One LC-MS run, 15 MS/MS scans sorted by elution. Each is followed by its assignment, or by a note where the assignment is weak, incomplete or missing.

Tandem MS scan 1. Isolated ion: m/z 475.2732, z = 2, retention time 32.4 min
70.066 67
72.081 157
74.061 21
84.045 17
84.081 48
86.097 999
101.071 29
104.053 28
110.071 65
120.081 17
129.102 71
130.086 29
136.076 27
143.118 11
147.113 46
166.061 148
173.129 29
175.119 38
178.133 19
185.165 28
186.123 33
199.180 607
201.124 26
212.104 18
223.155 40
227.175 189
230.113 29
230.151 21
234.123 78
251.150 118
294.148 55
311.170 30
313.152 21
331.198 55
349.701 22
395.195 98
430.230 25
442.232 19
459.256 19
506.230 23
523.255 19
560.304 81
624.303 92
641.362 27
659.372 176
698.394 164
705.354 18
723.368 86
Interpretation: no confident match

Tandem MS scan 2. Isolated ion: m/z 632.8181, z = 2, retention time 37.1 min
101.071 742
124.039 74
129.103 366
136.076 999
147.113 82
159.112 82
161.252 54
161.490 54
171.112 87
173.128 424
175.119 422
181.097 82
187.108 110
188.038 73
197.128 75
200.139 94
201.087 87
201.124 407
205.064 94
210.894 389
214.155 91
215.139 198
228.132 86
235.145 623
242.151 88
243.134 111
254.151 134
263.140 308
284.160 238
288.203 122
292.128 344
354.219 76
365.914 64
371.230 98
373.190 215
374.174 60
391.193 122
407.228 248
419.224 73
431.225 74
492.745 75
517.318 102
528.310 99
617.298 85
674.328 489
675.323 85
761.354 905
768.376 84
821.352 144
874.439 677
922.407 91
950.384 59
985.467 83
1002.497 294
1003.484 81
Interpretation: VYQLSGGEQQR
Confidence: 99%
Chemical formula: C53H85N17O19; Share of listed intensity explained: 65%; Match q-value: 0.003
Peak labels: 175.119 y1 | 617.298 y5 | 674.328 y6 | 761.354 y7 | 874.439 y8 | 1002.497 y9 | 263.140 b2 | 985.467 y9-NH3 | 492.745 y9-H2O^2 | 373.190 b3-H2O | 374.174 b3-NH3 | 235.145 a2 | 173.128 internal-LS-CO | 201.124 internal-LS | 214.155 internal-QL-CO | 242.151 internal-QL | 292.128 internal-YQ | 101.071 immonium Q | 136.076 immonium Y | 675.323 y6 iso1 | 1003.484 y9 iso1

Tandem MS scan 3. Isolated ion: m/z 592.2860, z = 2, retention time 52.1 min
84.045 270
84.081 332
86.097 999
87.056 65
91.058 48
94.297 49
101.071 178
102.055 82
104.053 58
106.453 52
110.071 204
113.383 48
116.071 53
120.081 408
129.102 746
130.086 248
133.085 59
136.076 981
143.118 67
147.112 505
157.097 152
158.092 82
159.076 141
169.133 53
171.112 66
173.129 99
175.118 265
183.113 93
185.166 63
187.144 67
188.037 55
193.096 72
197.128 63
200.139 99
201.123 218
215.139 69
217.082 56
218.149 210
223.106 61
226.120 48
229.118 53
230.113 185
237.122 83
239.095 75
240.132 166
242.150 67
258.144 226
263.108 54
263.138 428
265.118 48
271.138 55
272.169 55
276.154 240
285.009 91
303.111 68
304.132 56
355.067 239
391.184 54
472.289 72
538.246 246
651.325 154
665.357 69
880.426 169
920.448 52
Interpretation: VGM[Oxidation]TQIFDEK
Confidence: 95%
Chemical formula: C51H82N12O18S; Share of listed intensity explained: 53%; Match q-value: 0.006
Peak labels: 147.112 y1 | 276.154 y2 | 391.184 y3 | 538.246 y4 | 651.325 y5 | 880.426 y7 | 157.097 b2 | 304.132 b3 | 130.086 y1-NH3 | 258.144 y2-H2O | 240.132 b3-CH4SO | 129.102 a2 | 230.113 internal-TQ | 242.150 internal-QI | 84.045 immonium E-H2O | 84.081 immonium K-NH3 | 86.097 immonium L/I | 101.071 immonium Q | 102.055 immonium E | 104.053 immonium M | 120.081 immonium F

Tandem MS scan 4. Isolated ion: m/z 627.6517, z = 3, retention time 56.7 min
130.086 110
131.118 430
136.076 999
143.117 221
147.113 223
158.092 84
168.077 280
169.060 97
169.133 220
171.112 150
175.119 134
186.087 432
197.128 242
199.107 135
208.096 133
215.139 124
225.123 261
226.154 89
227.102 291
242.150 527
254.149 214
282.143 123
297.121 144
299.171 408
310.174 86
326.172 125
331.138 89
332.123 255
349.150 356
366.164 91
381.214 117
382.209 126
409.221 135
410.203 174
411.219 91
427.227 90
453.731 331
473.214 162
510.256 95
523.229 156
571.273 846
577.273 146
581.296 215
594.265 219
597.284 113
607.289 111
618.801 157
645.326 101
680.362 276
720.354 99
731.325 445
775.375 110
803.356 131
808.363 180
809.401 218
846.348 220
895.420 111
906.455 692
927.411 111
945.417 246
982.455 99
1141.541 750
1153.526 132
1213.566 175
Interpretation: unknown

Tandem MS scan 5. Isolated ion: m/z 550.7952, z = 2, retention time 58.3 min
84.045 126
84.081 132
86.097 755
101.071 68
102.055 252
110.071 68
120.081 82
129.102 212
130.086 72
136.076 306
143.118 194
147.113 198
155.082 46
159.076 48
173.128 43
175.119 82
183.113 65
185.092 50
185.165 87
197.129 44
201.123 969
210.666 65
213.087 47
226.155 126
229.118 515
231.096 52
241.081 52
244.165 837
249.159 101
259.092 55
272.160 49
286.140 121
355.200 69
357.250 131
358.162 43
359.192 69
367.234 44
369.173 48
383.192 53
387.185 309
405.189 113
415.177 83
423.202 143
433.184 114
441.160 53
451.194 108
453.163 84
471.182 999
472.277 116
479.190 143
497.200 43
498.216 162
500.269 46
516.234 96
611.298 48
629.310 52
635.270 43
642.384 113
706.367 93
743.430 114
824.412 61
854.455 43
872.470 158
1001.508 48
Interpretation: KEEEIEVPK
Confidence: 90%
Chemical formula: C48H81N11O18; Share of listed intensity explained: 37%; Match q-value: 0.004
Peak labels: 147.113 y1 | 244.165 y2 | 472.277 y4 | 387.185 b3 | 516.234 b4 | 629.310 b5 | 129.102 y1-H2O | 130.086 y1-NH3 | 226.155 y2-H2O | 369.173 b3-H2O | 498.216 b4-H2O | 611.298 b5-H2O | 359.192 a3 | 84.045 immonium E-H2O | 84.081 immonium K-NH3 | 86.097 immonium L/I | 102.055 immonium E
Probable second peptide in the scan: DIEKEEIPK [z=2] - 229.118 b2 | 357.250 y3 | 358.162 b3 | 743.430 y6 | 872.470 y7

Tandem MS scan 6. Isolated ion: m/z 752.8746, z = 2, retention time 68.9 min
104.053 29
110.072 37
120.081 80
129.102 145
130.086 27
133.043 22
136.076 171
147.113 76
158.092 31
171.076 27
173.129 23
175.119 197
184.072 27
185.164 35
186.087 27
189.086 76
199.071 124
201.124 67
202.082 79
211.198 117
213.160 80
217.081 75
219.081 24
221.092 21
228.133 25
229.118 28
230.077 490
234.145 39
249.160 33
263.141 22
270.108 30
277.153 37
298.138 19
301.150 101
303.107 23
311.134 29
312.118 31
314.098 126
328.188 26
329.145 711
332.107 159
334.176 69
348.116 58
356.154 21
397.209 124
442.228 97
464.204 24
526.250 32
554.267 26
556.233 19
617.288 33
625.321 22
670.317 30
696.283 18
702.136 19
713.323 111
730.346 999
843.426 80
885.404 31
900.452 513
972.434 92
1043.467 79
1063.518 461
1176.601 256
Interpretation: NDVLYGIPSGNAER
Confidence: 95%
Chemical formula: C64H101N19O23; Share of listed intensity explained: 70%; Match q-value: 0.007
Peak labels: 175.119 y1 | 730.346 y7 | 843.426 y8 | 900.452 y9 | 1063.518 y10 | 1176.601 y11 | 230.077 b2 | 329.145 b3 | 442.228 b4 | 158.092 y1-NH3 | 713.323 y7-NH3 | 311.134 b3-H2O | 312.118 b3-NH3 | 202.082 a2 | 301.150 a3 | 185.164 internal-VL-CO | 186.087 internal-NA | 213.160 internal-VL | 221.092 internal-YG | 249.160 internal-LY-CO | 277.153 internal-LY | 328.188 internal-DVL | 334.176 internal-LYG | 356.154 internal-PSGN | 556.233 internal-PSGNAE | 136.076 immonium Y

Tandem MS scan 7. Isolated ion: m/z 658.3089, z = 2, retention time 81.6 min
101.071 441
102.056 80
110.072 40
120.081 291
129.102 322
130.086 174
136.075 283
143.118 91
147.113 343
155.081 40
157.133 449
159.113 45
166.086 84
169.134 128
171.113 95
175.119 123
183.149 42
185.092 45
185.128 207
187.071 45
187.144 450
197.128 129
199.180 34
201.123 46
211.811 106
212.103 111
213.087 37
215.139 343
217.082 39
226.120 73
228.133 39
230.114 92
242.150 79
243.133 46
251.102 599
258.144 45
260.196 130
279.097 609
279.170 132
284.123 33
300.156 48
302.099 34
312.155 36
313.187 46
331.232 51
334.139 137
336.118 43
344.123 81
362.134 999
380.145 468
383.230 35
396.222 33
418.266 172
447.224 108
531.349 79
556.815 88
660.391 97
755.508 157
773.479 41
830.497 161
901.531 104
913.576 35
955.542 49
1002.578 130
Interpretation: not identified

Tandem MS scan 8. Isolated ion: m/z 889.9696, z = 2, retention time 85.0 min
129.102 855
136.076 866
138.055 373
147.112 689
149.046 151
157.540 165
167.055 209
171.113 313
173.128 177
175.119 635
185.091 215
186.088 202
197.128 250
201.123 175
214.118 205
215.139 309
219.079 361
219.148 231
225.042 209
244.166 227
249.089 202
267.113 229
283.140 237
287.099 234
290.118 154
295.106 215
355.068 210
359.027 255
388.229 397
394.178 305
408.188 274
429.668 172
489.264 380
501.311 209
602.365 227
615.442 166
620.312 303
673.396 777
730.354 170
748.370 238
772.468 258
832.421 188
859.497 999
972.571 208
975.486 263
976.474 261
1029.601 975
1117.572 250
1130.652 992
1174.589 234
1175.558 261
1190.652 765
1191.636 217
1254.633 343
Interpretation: SAIETM[Oxidation]TGLSVATINVR
Confidence: 99%
Chemical formula: C74H131N21O27S; Share of listed intensity explained: 32%; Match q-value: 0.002
Peak labels: 175.119 y1 | 388.229 y3 | 501.311 y4 | 602.365 y5 | 673.396 y6 | 772.468 y7 | 859.497 y8 | 972.571 y9 | 1029.601 y10 | 1130.652 y11 | 244.166 a3

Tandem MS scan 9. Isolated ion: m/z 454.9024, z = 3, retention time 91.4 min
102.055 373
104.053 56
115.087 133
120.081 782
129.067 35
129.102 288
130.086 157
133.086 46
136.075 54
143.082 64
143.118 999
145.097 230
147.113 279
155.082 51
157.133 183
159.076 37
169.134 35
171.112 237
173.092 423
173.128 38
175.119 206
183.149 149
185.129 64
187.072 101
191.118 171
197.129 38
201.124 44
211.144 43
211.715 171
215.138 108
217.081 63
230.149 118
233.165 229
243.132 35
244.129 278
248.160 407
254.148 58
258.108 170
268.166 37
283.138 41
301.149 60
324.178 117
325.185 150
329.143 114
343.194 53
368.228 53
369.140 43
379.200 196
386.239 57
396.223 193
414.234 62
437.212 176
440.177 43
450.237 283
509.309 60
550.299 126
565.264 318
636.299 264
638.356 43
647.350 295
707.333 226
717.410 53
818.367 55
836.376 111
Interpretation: GLTAAIEAADAMTK
Confidence: 99%
Chemical formula: C57H99N15O21S; Share of listed intensity explained: 70%; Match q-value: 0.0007
Peak labels: 147.113 y1 | 248.160 y2 | 379.200 y3 | 450.237 y4 | 565.264 y5 | 283.138 y5^2 | 636.299 y6 | 707.333 y7 | 836.376 y8 | 171.112 b2 | 343.194 b4 | 414.234 b5 | 129.102 y1-H2O | 130.086 y1-NH3 | 230.149 y2-H2O | 818.367 y8-H2O | 254.148 b3-H2O | 325.185 b4-H2O | 396.223 b5-H2O | 509.309 b6-H2O | 638.356 b7-H2O | 143.118 a2 | 386.239 a5 | 115.087 internal-AA-CO | 143.082 internal-AA | 145.097 internal-TA-CO | 155.082 internal-TA-H2O | 157.133 internal-AI-CO | 159.076 internal-AD-CO | 173.092 internal-TA | 185.129 internal-AI | 187.072 internal-AD | 197.129 internal-LT-H2O | 215.138 internal-LT | 243.132 internal-IE | 244.129 internal-TAA | 258.108 internal-AAD | 329.143 internal-AADA | 102.055 immonium E | 104.053 immonium M

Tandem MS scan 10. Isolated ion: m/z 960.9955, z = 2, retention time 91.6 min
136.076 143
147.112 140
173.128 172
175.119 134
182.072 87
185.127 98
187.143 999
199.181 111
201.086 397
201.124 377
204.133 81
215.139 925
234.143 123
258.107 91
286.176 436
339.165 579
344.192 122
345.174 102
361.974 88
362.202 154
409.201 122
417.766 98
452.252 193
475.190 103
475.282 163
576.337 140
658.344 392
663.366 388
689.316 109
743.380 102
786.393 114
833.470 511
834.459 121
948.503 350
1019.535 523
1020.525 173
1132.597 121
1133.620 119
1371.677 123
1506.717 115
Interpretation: TLAEGTDTLADGLSTLQSK
Confidence: 99%
Chemical formula: C80H137N21O33; Share of listed intensity explained: 68%; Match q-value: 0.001
Peak labels: 147.112 y1 | 234.143 y2 | 362.202 y3 | 475.282 y4 | 576.337 y5 | 663.366 y6 | 833.470 y8 | 948.503 y9 | 1019.535 y10 | 215.139 b2 | 286.176 b3 | 344.192 y3-H2O | 345.174 y3-NH3 | 187.143 a2 | 173.128 internal-LS-CO | 185.127 internal-LA | 201.086 internal-AE | 201.124 internal-LS | 258.107 internal-AEG | 1020.525 y10 iso1

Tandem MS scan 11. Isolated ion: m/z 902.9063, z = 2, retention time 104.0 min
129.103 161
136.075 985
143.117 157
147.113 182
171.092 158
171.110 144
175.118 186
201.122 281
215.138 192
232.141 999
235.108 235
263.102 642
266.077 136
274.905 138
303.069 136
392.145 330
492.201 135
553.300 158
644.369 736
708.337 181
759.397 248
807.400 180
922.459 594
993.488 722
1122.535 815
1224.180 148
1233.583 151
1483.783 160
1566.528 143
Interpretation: FDEYQEAYDALLDGR
Confidence: 99%
Chemical formula: C80H113N19O29; Share of listed intensity explained: 72%; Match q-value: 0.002
Peak labels: 175.118 y1 | 232.141 y2 | 644.369 y6 | 759.397 y7 | 922.459 y8 | 993.488 y9 | 1122.535 y10 | 263.102 b2 | 392.145 b3 | 1233.583 y11-NH3 | 235.108 a2 | 492.201 internal-YQEA | 136.075 immonium Y

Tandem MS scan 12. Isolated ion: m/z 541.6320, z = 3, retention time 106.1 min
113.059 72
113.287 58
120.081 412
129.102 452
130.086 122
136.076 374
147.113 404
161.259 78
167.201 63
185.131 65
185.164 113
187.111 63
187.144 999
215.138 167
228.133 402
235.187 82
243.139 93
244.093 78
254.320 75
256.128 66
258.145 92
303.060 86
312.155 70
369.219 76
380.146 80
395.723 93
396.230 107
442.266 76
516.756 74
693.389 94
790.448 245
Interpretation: no reliable match

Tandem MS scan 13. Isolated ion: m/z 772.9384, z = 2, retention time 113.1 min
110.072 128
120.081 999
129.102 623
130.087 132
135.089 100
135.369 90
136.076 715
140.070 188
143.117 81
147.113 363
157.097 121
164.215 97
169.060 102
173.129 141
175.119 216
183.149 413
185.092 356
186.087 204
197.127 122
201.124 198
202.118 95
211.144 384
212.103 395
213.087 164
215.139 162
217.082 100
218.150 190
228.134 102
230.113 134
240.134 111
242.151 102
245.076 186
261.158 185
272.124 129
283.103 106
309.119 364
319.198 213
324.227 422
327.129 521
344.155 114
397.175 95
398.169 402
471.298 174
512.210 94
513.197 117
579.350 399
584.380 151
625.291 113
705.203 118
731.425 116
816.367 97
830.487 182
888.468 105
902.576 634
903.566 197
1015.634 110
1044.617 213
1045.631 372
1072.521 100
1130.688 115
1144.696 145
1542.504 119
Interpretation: QTNADLPIIFLTAK
Confidence: 99%
Chemical formula: C71H117N17O21; Share of listed intensity explained: 61%; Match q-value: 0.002
Peak labels: 147.113 y1 | 218.150 y2 | 319.198 y3 | 579.350 y5 | 902.576 y8 | 1130.688 y10 | 230.113 b2 | 344.155 b3 | 129.102 y1-H2O | 130.087 y1-NH3 | 201.124 y2-NH3 | 212.103 b2-H2O | 213.087 b2-NH3 | 327.129 b3-NH3 | 398.169 b4-NH3 | 512.210 b5-H2O | 513.197 b5-NH3 | 625.291 b6-H2O | 202.118 a2 | 183.149 internal-LP-CO | 186.087 internal-NA | 197.127 internal-LT-H2O | 211.144 internal-LP | 215.139 internal-LT | 261.158 internal-IF | 324.227 internal-LPI | 471.298 internal-PIIF | 584.380 internal-PIIFL | 120.081 immonium F | 903.566 y8 iso1

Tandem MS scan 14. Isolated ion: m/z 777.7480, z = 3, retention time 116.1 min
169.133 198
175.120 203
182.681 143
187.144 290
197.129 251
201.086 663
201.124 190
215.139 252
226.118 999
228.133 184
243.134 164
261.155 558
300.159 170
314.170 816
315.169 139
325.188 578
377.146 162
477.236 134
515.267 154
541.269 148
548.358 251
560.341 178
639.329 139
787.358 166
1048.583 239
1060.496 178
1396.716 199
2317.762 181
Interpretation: not identified

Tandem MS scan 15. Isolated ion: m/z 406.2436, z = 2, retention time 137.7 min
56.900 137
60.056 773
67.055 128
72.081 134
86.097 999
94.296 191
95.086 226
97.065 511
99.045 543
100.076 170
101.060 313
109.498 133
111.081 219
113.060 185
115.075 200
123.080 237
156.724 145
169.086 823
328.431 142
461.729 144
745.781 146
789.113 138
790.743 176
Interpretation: unassigned

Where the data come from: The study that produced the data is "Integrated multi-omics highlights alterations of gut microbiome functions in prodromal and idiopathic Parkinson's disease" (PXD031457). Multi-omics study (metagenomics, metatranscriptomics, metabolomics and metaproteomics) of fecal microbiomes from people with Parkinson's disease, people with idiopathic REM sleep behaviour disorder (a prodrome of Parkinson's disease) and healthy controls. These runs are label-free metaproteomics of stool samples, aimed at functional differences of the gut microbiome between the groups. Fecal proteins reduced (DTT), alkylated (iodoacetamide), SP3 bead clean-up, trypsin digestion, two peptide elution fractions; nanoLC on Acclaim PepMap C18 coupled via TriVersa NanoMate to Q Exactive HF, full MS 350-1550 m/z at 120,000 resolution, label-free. Enzyme used for proteolysis: trypsin. Analysis was carried out on Q Exactive HF.